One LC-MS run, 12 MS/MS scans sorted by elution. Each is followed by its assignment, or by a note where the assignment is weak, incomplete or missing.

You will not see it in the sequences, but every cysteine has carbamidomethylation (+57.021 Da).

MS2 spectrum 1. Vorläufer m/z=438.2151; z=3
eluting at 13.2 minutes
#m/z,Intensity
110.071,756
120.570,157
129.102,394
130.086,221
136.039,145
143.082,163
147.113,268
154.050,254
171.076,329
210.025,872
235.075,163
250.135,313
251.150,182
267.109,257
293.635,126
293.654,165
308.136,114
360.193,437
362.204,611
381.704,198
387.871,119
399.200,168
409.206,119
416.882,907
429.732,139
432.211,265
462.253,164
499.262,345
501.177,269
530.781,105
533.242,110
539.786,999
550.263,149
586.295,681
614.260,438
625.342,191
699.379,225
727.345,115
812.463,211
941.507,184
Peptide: SM[+15.9949]HELISHGGTK
Confidence: firm, 99%
Runners-up: nothing close
Calculated mass: 1311.6241 Da | Precursor mass error: -0.5 ppm
Peak identities: 147.113 = y1 | 362.204 = y4 | 499.262 = y5 | 250.135 = y5^2 | 586.295 = y6 | 293.654 = y6^2 | 699.379 = y7 | 812.463 = y8 | 941.507 = y9 | 539.786 = y10^2 | 360.193 = y10^3 | 409.206 = y11^3 | 235.075 = b2 | 501.177 = b4 | 614.260 = b5 | 727.345 = b6 | 533.242 = b10^2 | 129.102 = y1-H2O | 130.086 = y1-NH3 | 462.253 = y9-H2O^2 | 530.781 = y10-H2O^2 | 171.076 = b2-CH4SO | 308.136 = b3-CH4SO | 550.263 = b5-CH4SO | 416.882 = prec-CH4SO^3 | 432.211 = prec-H2O^3 | 267.109 = internal HE | 110.071 = H immonium

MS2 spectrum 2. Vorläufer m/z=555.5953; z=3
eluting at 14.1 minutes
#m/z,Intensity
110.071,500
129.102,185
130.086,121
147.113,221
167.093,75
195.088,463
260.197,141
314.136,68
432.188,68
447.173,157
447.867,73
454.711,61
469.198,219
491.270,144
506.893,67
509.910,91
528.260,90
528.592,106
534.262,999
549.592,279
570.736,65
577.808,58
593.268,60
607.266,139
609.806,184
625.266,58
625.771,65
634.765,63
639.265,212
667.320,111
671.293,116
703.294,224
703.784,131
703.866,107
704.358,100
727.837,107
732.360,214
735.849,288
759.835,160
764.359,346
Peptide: HGHDFNREM[+15.9949]HQLK
Confidence: firm, 99%
Runners-up: nothing close
Calculated mass: 1663.7638 Da | Precursor mass error: +0.2 ppm
Peak identities: 147.113 = y1 | 260.197 = y2 | 609.806 = y9^2 | 667.320 = y10^2 | 735.849 = y11^2 | 764.359 = y12^2 | 509.910 = y12^3 | 195.088 = b2 | 447.173 = b4 | 570.736 = b9^2 | 639.265 = b10^2 | 703.294 = b11^2 | 759.835 = b12^2 | 129.102 = y1-H2O | 130.086 = y1-NH3 | 577.808 = y9-CH4SO^2 | 732.360 = y12-CH4SO^2 | 314.136 = b3-H2O | 167.093 = a2 | 534.262 = prec-CH4SO^3 | 549.592 = prec-H2O^3 | 110.071 = H immonium

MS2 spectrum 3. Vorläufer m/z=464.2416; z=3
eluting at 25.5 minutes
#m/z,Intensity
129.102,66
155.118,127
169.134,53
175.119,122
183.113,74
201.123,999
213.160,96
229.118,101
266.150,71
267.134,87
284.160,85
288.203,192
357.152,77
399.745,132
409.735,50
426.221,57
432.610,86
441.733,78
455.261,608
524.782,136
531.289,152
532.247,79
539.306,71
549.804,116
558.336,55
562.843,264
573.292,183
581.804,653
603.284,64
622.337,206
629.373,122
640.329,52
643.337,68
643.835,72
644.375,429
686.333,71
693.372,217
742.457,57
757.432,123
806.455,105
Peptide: DLNNQLATAM[+15.9949]RK
Confidence: good, 90%
Runners-up: nothing close
Calculated mass: 1389.7034 Da | Precursor mass error: -0.3 ppm
Peak identities: 622.337 = y5 | 693.372 = y6 | 806.455 = y7 | 524.782 = y9^2 | 581.804 = y10^2 | 229.118 = b2 | 129.102 = y1-H2O | 558.336 = y5-CH4SO | 629.373 = y6-CH4SO | 742.457 = y7-CH4SO | 549.804 = y10-CH4SO^2 | 573.292 = y10-NH3^2 | 201.123 = a2 | 357.152 = internal NNQ

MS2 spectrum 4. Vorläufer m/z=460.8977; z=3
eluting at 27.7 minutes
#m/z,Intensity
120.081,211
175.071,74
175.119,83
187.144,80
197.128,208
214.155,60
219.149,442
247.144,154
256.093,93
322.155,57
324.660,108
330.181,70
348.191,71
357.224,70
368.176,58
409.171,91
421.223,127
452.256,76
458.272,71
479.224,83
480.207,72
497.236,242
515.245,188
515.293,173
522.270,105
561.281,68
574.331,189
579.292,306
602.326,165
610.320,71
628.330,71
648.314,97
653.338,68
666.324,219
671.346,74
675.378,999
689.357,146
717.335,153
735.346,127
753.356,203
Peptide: QIDSALSSGTVM[+15.9949]R
Confidence: firm, 99%
Runners-up: nothing close
Calculated mass: 1379.6715 Da | Precursor mass error: -0.2 ppm
Peak identities: 175.119 = y1 | 322.155 = y2 | 421.223 = y3 | 522.270 = y4 | 579.292 = y5 | 666.324 = y6 | 753.356 = y7 | 515.245 = b5 | 628.330 = b6 | 357.224 = y3-CH4SO | 458.272 = y4-CH4SO | 515.293 = y5-CH4SO | 561.281 = y5-H2O | 602.326 = y6-CH4SO | 648.314 = y6-H2O | 324.660 = y6-H2O^2 | 689.357 = y7-CH4SO | 735.346 = y7-H2O | 368.176 = y7-H2O^2 | 497.236 = b5-H2O | 610.320 = b6-H2O | 214.155 = a2

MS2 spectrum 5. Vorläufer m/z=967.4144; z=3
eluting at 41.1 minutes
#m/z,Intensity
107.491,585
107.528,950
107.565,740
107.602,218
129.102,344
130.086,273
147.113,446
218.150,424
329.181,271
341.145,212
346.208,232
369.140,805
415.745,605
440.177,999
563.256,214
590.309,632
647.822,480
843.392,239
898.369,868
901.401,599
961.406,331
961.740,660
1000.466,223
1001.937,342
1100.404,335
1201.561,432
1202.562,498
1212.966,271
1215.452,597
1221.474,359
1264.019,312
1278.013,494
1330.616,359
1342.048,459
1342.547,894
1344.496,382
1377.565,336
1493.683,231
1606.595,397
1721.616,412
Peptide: RYGGEYGDSDDEFDDSFDRQSIQAK
Confidence: good, 90%
Runners-up: nothing close
Calculated mass: 2899.2169 Da | Precursor mass error: +1.5 ppm
Peak identities: 147.113 = y1 | 218.150 = y2 | 346.208 = y3 | 415.745 = y7^2 | 590.309 = y10^2 | 647.822 = y11^2 | 843.392 = y14^2 | 1001.937 = y17^2 | 563.256 = b5 | 898.369 = b8 | 1215.452 = b11 | 1344.496 = b12 | 1606.595 = b14 | 1721.616 = b15 | 1221.474 = b21^2 | 1278.013 = b22^2 | 1342.048 = b23^2 | 1377.565 = b24^2 | 129.102 = y1-H2O | 130.086 = y1-NH3 | 329.181 = y3-NH3 | 1212.966 = b21-NH3^2 | 961.406 = prec-H2O^3 | 961.740 = prec-NH3^3 | 1342.547 = b23^2 iso1

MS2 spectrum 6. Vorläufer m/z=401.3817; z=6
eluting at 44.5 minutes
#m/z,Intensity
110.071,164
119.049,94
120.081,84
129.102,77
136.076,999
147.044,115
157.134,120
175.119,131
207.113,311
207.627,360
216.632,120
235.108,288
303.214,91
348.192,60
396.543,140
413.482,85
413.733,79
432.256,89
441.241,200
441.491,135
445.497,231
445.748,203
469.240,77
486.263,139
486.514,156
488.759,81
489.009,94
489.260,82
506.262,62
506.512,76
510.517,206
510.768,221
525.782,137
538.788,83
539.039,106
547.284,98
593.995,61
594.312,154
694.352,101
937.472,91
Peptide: YALNYQRPPLHIDKFDEKR
Confidence: firm, 99%
Runners-up: nothing close
Calculated mass: 2402.2495 Da | Precursor mass error: -1.2 ppm
Peak identities: 175.119 = y1 | 303.214 = y2 | 432.256 = y3 | 216.632 = y3^2 | 547.284 = y4 | 694.352 = y5 | 937.472 = y7 | 469.240 = y7^2 | 525.782 = y8^2 | 594.312 = y9^2 | 396.543 = y9^3 | 235.108 = b2 | 348.192 = b3 | 207.627 = y3-H2O^2 | 207.113 = a2 | 110.071 = H immonium | 120.081 = F immonium | 136.076 = Y immonium

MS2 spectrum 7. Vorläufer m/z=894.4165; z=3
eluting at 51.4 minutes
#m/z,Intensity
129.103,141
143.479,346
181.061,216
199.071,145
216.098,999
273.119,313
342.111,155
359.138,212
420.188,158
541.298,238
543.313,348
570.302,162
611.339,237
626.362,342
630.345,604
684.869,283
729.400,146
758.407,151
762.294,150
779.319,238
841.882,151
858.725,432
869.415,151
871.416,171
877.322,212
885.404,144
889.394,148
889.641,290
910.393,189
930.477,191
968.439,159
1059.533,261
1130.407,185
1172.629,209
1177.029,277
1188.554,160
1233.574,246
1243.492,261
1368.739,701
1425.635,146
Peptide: SQLDENAIDEQESYRNM[+15.9949]VPEIGK
Confidence: tentative, 60%
Runners-up: nothing close
Peak identities: 543.313 = y5 | 1177.029 = y20^2 | 1233.574 = y21^2 | 216.098 = b2 | 871.416 = b8 | 129.103 = y1-H2O | 199.071 = b2-NH3 | 968.439 = b9-H2O

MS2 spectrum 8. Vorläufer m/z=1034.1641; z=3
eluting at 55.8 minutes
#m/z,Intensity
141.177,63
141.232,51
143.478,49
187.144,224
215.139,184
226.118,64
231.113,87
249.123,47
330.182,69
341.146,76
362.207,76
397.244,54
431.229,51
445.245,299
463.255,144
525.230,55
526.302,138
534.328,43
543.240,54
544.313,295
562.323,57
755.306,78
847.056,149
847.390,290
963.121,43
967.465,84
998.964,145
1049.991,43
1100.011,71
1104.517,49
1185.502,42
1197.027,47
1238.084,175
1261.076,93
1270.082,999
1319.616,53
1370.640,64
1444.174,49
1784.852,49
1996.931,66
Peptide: TIFTVPQDTTPGATSNDLHHLVSVM[+15.9949]CDK
Confidence: good, 90%
Runners-up: nothing close
Calculated mass: 3099.4641 Da | Precursor mass error: +2.0 ppm
Peak identities: 755.306 = y6 | 967.465 = y8 | 1104.517 = y9 | 998.964 = y18^2 | 1100.011 = y20^2 | 1270.082 = y23^2 | 1319.616 = y24^2 | 215.139 = b2 | 362.207 = b3 | 463.255 = b4 | 562.323 = b5 | 1238.084 = y23-CH4SO^2 | 1261.076 = y23-H2O^2 | 445.245 = b4-H2O | 544.313 = b5-H2O | 187.144 = a2 | 534.328 = a5 | 226.118 = internal PQ | 231.113 = internal FT-H2O | 249.123 = internal FT | 341.146 = internal PQD | 543.240 = internal PQDTT

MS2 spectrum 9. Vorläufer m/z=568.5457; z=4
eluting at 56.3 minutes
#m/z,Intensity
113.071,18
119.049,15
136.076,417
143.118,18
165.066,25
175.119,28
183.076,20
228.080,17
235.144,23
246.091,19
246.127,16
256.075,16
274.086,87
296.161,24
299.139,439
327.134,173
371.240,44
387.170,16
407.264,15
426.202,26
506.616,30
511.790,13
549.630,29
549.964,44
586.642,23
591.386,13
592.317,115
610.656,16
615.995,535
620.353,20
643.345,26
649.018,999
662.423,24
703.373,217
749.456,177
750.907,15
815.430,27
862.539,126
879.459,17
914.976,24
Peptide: YYVAQENFPFRDRIPSLR
Confidence: good, 90%
Runners-up: nothing close
Calculated mass: 2270.1596 Da | Precursor mass error: -2.6 ppm
Peak identities: 175.119 = y1 | 371.240 = y6^2 | 506.616 = y12^3 | 549.630 = y13^3 | 592.317 = y14^3 | 615.995 = y15^3 | 649.018 = y16^3 | 703.373 = y17^3 | 327.134 = b2 | 426.202 = b3 | 620.353 = y10-NH3^2 | 750.907 = y12-NH3^2 | 815.430 = y13-NH3^2 | 879.459 = y14-NH3^2 | 914.976 = y15-NH3^2 | 299.139 = a2 | 136.076 = Y immonium | 549.964 = y13^3 iso1

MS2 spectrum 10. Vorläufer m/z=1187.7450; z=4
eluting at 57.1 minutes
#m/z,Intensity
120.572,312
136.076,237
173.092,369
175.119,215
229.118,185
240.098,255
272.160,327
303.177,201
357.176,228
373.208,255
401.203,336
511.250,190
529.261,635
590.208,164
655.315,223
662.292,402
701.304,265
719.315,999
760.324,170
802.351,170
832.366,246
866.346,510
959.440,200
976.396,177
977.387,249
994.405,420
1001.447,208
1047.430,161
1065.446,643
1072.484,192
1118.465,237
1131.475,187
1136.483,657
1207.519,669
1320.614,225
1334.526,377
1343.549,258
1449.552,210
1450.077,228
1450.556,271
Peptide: TAVEQPFDDDFANDYYDEDRYDPNYEQQLAAAQMGPDM[+15.9949]QR
Confidence: tentative, 60%
Runners-up: nothing close
Peak identities: 175.119 = y1 | 303.177 = y2 | 662.292 = y5 | 719.315 = y6 | 173.092 = b2 | 272.160 = b3 | 401.203 = b4 | 529.261 = b5 | 1118.465 = b10 | 655.315 = y6-CH4SO | 701.304 = y6-H2O | 511.250 = b5-H2O | 1334.526 = b22-NH3^2 | 373.208 = a4 | 357.176 = internal VEQ | 590.208 = internal PFDDD | 760.324 = internal PNYEQQ | 136.076 = Y immonium

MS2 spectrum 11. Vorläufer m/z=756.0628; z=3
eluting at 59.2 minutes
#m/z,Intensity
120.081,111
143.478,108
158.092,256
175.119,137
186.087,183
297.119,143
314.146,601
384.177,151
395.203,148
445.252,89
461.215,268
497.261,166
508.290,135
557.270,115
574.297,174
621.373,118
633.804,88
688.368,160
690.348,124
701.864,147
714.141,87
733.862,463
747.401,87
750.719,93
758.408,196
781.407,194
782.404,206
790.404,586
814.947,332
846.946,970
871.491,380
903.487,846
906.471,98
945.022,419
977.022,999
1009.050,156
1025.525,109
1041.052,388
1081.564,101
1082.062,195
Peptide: NAQFIIISLRNQM[+15.9949]FEVGNR
Confidence: firm, 99%
Runners-up: nothing close
Calculated mass: 2265.1688 Da | Precursor mass error: -1.0 ppm
Peak identities: 175.119 = y1 | 445.252 = y4 | 633.804 = y10^2 | 690.348 = y11^2 | 733.862 = y12^2 | 790.404 = y13^2 | 903.487 = y15^2 | 977.022 = y16^2 | 1041.052 = y17^2 | 186.087 = b2 | 314.146 = b3 | 461.215 = b4 | 574.297 = b5 | 846.946 = b14^2 | 701.864 = y12-CH4SO^2 | 758.408 = y13-CH4SO^2 | 871.491 = y15-CH4SO^2 | 945.022 = y16-CH4SO^2 | 1009.050 = y17-CH4SO^2 | 297.119 = b3-NH3 | 557.270 = b5-NH3 | 158.092 = a2 | 120.081 = F immonium

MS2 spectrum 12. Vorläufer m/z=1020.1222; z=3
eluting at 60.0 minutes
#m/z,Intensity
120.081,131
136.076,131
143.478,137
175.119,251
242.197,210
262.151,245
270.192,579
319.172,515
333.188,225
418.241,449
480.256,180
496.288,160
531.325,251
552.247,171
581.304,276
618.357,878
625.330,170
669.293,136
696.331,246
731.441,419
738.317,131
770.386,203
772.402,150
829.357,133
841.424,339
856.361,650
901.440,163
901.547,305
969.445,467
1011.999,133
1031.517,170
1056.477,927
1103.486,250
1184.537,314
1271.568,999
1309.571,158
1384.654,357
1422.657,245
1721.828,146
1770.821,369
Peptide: M[+15.9949]STLHALADM[+15.9949]FSSSYLSQSLCDTFASR
Confidence: firm, 99%
Runners-up: nothing close
Calculated mass: 3057.3518 Da | Precursor mass error: -2.3 ppm
Peak identities: 175.119 = y1 | 262.151 = y2 | 333.188 = y3 | 480.256 = y4 | 581.304 = y5 | 696.331 = y6 | 856.361 = y7 | 969.445 = y8 | 1056.477 = y9 | 1184.537 = y10 | 1271.568 = y11 | 1384.654 = y12 | 770.386 = b7 | 841.424 = b8 | 1103.486 = b10 | 552.247 = b10^2 | 669.293 = b12^2 | 120.081 = F immonium | 136.076 = Y immonium

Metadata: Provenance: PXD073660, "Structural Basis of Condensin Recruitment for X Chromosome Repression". Biological source: Caenorhabditis elegans. Recorded for this sample: treatment: BS3 cross-linking; dose: 0.5 mM BS3; extract: in-gel trypsin digest of cross-linked bands. Protein cleavage by trypsin. The measurements were made on Orbitrap Ascend.